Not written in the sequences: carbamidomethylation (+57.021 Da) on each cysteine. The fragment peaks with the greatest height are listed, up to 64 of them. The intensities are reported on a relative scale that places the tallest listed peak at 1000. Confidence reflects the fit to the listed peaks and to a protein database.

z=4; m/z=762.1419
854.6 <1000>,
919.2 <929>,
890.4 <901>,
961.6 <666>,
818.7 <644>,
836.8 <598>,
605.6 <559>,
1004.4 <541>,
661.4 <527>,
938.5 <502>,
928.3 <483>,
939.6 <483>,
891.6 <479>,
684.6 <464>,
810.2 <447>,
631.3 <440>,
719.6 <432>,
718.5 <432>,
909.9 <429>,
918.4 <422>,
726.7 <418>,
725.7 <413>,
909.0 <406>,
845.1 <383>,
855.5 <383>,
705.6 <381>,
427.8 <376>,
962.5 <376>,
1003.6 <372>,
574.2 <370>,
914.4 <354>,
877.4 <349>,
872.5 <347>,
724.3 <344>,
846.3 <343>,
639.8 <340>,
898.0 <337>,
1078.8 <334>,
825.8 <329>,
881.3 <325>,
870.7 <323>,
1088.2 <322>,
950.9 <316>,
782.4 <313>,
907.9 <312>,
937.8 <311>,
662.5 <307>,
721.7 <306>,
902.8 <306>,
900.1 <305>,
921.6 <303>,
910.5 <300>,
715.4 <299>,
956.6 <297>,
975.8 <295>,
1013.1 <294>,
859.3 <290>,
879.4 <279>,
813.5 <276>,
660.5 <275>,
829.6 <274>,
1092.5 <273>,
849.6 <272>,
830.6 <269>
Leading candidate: ASQ[+0.9840]PVAESTPAGLGAAVYEEILQTSQSIAR
Match confidence: uncertain
Alternative assignments: ASQPVAESTPAGLGAAVYEEILQTSQSIAR via the M+1 peak (outside chance)
Neutral mass: 3044.538 Da
Marked peaks (top candidate):
854.6 <1000> <y_15^2+>,
919.2 <929> <?>,
890.4 <901> <y_8>,
961.6 <666> <?>,
818.7 <644> <?>,
836.8 <598> <b_18^2+>,
605.6 <559> <?>,
1004.4 <541> <?>,
661.4 <527> <y_6>,
938.5 <502> <?>,
928.3 <483> <?>,
939.6 <483> <?>,
891.6 <479> <y_8 isotope>,
684.6 <464> <?>,
810.2 <447> <?>,
631.3 <440> <?>,
719.6 <432> <?>,
718.5 <432> <?>,
909.9 <429> <?>,
918.4 <422> <y_17^2+>,
726.7 <418> <?>,
725.7 <413> <?>,
909.0 <406> <?>,
845.1 <383> <?>,
855.5 <383> <?>,
705.6 <381> <b_16^2+>,
427.8 <376> <?>,
962.5 <376> <?>,
1003.6 <372> <y_9 or y_19^2+>,
574.2 <370> <y_5>,
914.4 <354> <?>,
877.4 <349> <?>,
872.5 <347> <b_9>,
724.3 <344> <?>,
846.3 <343> <?>,
639.8 <340> <?>,
898.0 <337> <?>,
1078.8 <334> <b_22^2+>,
825.8 <329> <?>,
881.3 <325> <?>,
870.7 <323> <?>,
1088.2 <322> <?>,
950.9 <316> <?>,
782.4 <313> <?>,
907.9 <312> <?>,
937.8 <311> <?>,
662.5 <307> <?>,
721.7 <306> <?>,
902.8 <306> <?>,
900.1 <305> <?>,
921.6 <303> <?>,
910.5 <300> <?>,
715.4 <299> <?>,
956.6 <297> <b_20-H2O^2+>,
975.8 <295> <?>,
1013.1 <294> <b_21-H2O^2+>,
859.3 <290> <?>,
879.4 <279> <?>,
813.5 <276> <?>,
660.5 <275> <?>,
829.6 <274> <?>,
1092.5 <273> <?>,
849.6 <272> <?>,
830.6 <269> <?>

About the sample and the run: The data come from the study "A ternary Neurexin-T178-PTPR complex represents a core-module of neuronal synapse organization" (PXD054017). Species listed for the study: Mus musculus and Rattus norvegicus. The sample: material: brain membrane fraction; treatment: affinity purification with anti-RTN4R; method: Orbitrap Elite, CID top10. Digestion enzyme: trypsin. Fragments were measured at unit resolution, so match them within 0.5 m/z.